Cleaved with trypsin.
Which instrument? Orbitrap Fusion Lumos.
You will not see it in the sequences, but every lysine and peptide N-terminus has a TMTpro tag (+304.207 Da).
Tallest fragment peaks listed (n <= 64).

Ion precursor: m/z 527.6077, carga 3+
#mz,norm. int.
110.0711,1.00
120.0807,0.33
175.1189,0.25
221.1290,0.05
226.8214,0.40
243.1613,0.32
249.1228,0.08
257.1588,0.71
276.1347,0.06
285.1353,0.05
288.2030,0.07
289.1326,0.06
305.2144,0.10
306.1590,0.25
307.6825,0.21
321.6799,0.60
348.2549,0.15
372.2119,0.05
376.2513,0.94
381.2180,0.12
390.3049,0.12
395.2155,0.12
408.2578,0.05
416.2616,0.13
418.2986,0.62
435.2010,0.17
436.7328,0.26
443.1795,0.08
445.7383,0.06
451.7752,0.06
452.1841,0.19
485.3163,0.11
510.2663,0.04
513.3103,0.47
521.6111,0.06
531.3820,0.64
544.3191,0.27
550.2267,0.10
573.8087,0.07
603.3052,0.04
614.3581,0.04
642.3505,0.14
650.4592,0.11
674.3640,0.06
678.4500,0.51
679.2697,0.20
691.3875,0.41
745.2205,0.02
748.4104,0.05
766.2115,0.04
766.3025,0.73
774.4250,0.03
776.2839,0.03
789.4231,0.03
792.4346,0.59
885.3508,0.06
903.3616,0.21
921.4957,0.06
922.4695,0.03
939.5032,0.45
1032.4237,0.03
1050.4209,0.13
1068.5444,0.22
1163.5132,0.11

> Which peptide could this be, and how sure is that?
IIFHSEDEMR
Posterior probability: 0.99
Other contenders: -

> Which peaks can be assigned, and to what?
175.1189 = y(1) | 306.1590 = y(2) | 435.2010 = y(3) | 550.2267 = y(4) | 679.2697 = y(5) | 766.3025 = y(6) | 903.3616 = y(7) | 452.1841 = y(7)^2 | 1050.4209 = y(8) | 1163.5132 = y(9) | 418.2986 = b(1) | 531.3820 = b(2) | 678.4500 = b(3) | 408.2578 = b(4)^2 | 451.7752 = b(5)^2 | 573.8087 = b(7)^2 | 289.1326 = y(2)-NH3 | 885.3508 = y(7)-H2O | 443.1795 = y(7)-H2O^2 | 1032.4237 = y(8)-H2O | 390.3049 = a(1) | 650.4592 = a(3) | 285.1353 = internal-FH | 110.0711 = immonium H | 120.0807 = immonium F | 305.2144 = whole tag
Likely co-fragmented peptide: AHEFTFQQLR/3 at m/z 527.62, with 288.2030 = y(2) | 416.2616 = y(3) | 513.3103 = b(2) | 544.3191 = y(4) | 642.3505 = b(3) | 691.3875 = y(5) | 789.4231 = b(4) | 792.4346 = y(6) | 939.5032 = y(7) | 1068.5444 = y(8)